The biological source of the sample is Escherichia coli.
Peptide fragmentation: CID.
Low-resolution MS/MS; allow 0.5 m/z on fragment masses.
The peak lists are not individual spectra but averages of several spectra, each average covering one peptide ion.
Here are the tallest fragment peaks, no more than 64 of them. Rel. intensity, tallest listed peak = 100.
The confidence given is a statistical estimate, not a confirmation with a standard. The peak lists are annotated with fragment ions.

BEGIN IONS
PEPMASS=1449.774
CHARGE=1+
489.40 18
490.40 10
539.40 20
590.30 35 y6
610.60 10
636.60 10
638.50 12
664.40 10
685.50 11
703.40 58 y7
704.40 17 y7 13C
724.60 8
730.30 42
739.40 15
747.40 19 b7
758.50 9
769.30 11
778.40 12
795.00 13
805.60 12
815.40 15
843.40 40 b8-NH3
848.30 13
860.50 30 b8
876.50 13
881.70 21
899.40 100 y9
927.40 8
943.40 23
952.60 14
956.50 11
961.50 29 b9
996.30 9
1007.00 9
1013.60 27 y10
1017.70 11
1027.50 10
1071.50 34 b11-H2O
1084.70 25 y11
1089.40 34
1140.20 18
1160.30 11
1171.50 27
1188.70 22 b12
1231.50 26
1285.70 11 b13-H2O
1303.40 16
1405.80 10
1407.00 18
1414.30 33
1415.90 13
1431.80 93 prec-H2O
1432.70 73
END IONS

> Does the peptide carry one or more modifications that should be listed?
No, none to report.

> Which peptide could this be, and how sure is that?
AFFANPVLTGAVDK
Reliability: confident, 99%